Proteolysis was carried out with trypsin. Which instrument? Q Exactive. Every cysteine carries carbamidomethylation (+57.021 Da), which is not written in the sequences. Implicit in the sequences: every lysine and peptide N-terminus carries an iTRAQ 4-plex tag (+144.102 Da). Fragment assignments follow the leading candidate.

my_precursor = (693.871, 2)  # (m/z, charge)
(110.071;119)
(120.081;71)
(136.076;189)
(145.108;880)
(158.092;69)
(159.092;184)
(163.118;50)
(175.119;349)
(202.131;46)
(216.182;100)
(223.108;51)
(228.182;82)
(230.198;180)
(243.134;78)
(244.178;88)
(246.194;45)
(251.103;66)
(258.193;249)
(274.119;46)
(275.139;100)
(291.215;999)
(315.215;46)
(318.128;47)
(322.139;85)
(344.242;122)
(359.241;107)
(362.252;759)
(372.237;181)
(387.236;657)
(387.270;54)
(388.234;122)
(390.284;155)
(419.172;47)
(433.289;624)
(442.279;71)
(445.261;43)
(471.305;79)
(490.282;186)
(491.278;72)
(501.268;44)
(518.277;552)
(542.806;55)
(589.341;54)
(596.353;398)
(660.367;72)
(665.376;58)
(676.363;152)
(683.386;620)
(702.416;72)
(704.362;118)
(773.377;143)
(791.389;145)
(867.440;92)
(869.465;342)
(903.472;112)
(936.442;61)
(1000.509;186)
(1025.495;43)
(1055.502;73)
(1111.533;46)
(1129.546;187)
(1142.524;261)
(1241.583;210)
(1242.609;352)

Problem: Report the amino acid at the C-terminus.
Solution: Lysine, written K.

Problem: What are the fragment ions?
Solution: 291.215 -> y1 +K, 362.252 -> y2 +A, 433.289 -> y3 +A, 596.353 -> y4 +Y, 683.386 -> y5 +S, 869.465 -> y6 +W, 1000.509 -> y7 +M, 1129.546 -> y8 +E, 258.193 -> b1 +I, 387.236 -> b2 +E, 518.277 -> b3 +M, 704.362 -> b4 +W, 791.389 -> b5 +S, 1025.495 -> b7 +YA, 344.242 -> y2-H2O, 665.376 -> y5-H2O, 1111.533 -> y8-H2O, 773.377 -> b5-H2O, 936.442 -> b6-H2O, 230.198 -> a1, 359.241 -> a2, 490.282 -> a3, 676.363 -> a4, 223.108 -> int. SY-CO, 251.103 -> int. SY, 274.119 -> int. WS, 318.128 -> int. MW, 322.139 -> int. SYA, 136.076 -> immonium Y, 159.092 -> immonium W, 145.108 -> whole tag

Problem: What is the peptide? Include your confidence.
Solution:
* IEMWSYAAK, probability 0.99

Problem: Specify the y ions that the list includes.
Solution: y1, y2, y3, y4, y5, y6, y7 and y8.